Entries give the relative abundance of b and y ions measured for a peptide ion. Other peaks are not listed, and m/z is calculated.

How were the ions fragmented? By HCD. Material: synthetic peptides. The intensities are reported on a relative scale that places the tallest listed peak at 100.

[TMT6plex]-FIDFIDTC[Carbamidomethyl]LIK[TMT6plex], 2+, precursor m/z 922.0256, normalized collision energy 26
376.2757 60 y1
377.2386 26 b1
489.3598 16 y2
490.3227 26 b2
602.4438 8 y3
605.3496 100 b3
752.4180 19 b4
762.4745 8 y4
863.5222 63 y5
865.5021 25 b5
978.5491 30 y6
980.5291 59 b6
1081.5768 5 b7
1091.6332 14 y7
1238.7017 57 y8
1241.6074 6 b8
1353.7285 19 y9
1354.6914 18 b9
1466.8126 14 y10
1467.7755 24 b10

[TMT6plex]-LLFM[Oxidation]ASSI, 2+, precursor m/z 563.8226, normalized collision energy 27
132.1019 21 y1
219.1339 100 y2
306.1660 16 y3
456.3383 18 b2
603.4067 66 b3
750.4421 87 b4
821.4792 95 b5
908.5113 90 b6
995.5433 18 b7

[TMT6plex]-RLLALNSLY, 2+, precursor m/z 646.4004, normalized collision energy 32
182.0812 11 y1
295.1652 8 y2
342.2419 3 b4++
386.2713 3 b1
398.7840 6 b5++
455.8054 34 b6++
499.3214 100 b7++
555.8635 49 b8++
612.4395 3 b3
683.4766 7 b4
796.5606 10 b5
910.6036 16 b6
997.6356 28 b7
1110.7196 7 b8

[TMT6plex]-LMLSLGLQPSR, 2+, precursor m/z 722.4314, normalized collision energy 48
175.1190 64 y1
262.1510 5 y2
343.2543 100 b1
359.2037 42 y3
474.2948 67 b2
487.2623 5 y4
587.3788 47 b3
600.3464 6 y5
674.4108 60 b4
770.4519 7 y7
787.4949 15 b5
844.5164 48 b6
857.4839 14 y8
970.5680 8 y9
1101.6085 8 y10

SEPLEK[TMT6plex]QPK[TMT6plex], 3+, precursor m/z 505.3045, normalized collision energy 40
217.0819 15 b2
237.1679 6 y2++
314.1347 2 b3
376.2757 27 y1
473.3285 100 y2
479.8261 25 y4++
544.3474 37 y5++
600.8895 27 y6++
601.3871 23 y3
649.4158 34 y7++

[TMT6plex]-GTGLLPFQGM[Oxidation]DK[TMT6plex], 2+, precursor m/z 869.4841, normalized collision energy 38
287.1917 13 b1
376.2757 88 y1
388.2393 14 b2
445.2608 36 b3
491.3027 14 y2
534.2733 1 y7++
558.3448 100 b4
671.4290 71 b5
695.3596 3 y4
768.4817 2 b6
823.4181 1 y5
915.5501 6 b7
1043.6086 5 b8
1067.5393 6 y7
1100.6301 2 b9
1180.6234 1 y8

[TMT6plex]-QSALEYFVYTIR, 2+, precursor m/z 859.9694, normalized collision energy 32
175.1190 77 y1
288.2030 17 y2
358.2288 96 b1
389.2507 11 y3
445.2608 40 b2
516.2979 53 b3
552.3140 16 y4
629.3820 39 b4
651.3824 12 y5
758.4246 88 b5
798.4509 19 y6
921.4879 77 b6
961.5142 62 y7
1068.5563 71 b7
1090.5568 38 y8
1167.6248 61 b8
1203.6409 37 y9
1274.6780 36 y10
1330.6881 18 b9
1361.7100 100 y11
1431.7357 11 b10
1544.8198 10 b11

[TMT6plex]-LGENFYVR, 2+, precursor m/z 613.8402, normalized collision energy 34
175.1190 100 y1
274.1874 7 y2
343.2543 28 b1
400.2757 6 b2
437.2507 4 y3
529.3184 19 b3
584.3191 5 y4
643.3613 38 b4
698.3621 13 y5
790.4297 38 b5
827.4046 2 y6
884.4261 21 y7
953.4930 26 b6
1052.5614 14 b7

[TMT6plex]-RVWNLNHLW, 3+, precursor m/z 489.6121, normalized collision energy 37
193.6393 1 b1++
205.0972 11 y1
318.1812 3 y2
386.2713 1 b1
393.2346 10 b4++
449.7767 14 b5++
506.7981 100 b6++
575.3276 17 b7++
671.4191 1 b3
785.4620 6 b4
898.5460 7 b5
1012.5890 52 b6

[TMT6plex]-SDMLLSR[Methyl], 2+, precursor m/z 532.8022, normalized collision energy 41
189.1346 98 y1
276.1666 11 y2
317.2022 12 b1
389.2507 9 y3
432.2292 98 b2
502.3347 9 y4
563.2697 100 b3
633.3752 52 y5
676.3537 82 b4
748.4022 9 y6
789.4378 21 b5
876.4698 6 b6

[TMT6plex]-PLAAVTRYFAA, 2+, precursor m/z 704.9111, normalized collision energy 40
161.0921 19 y2
440.3070 50 b2
469.8029 54 b7++
511.3441 53 b3
582.3813 100 b4
624.8687 27 b9++
627.3250 18 y5
681.4497 85 b5
782.4974 16 b6
898.4781 23 y8
969.5153 48 y9
1082.5994 26 y10

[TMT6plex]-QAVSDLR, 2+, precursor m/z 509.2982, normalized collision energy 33
175.1190 8 y1
288.2030 100 y2
358.2288 6 b1
429.2659 4 b2
528.3343 5 b3
615.3663 2 b4
660.3675 3 y6
730.3933 68 b5
843.4774 2 b6

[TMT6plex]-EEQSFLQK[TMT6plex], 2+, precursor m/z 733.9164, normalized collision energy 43
359.2128 90 b1
376.2757 100 y1
488.2554 91 b2
504.3343 58 y2
616.3140 74 b3
617.4184 44 y3
703.3460 91 b4
764.4868 22 y4
850.4144 72 b5
851.5188 24 y5
963.4985 32 b6
979.5774 8 y6
1091.5570 12 b7
1108.6200 8 y7